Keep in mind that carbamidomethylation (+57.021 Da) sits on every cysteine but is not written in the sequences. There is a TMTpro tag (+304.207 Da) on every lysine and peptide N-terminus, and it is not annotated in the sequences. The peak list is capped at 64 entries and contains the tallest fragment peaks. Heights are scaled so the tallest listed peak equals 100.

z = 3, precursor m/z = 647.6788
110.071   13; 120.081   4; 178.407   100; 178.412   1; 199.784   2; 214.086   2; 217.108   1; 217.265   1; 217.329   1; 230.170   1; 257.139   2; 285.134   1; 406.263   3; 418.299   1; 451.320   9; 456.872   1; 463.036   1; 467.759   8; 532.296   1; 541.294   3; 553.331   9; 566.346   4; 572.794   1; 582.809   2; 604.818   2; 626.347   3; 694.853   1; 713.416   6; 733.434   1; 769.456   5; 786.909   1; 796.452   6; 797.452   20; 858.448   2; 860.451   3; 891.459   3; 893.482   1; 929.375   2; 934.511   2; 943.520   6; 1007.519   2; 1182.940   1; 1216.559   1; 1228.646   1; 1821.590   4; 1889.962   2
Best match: TFPFHFM[+15.9949]FDK
Probability correct: 0.99
Calculated monoisotopic mass: 1940.0152 Da | Precursor mass error: -0.3 ppm | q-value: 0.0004 | Source protein: Guanylate cyclase soluble subunit alpha-1 (GUCY1A1, Q02108) | Protein positions: 285-294 | Protein's organism: Homo sapiens | Order not fixed by the main ion series: P3-F4
Peak identities:
b4	797.452
imm(H)	110.071
b2	553.331
y1	451.320
b5^2+	467.759
y3	713.416
y5-CH4SO	943.520
y4-CH4SO	796.452
a4	769.456
y2	566.346
imm(F)	120.081
y4	860.451
b1	406.263
b6^2+	541.294
prec-CH4SO^3+	626.347
b5	934.511
y5	1007.519
y8^2+	694.853
y6^2+	572.794

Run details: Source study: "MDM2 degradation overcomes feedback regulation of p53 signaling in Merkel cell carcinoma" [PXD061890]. The sample is from Homo sapiens. Peptides were generated by digestion with trypsin. Acquired on Orbitrap Fusion Lumos with HCD.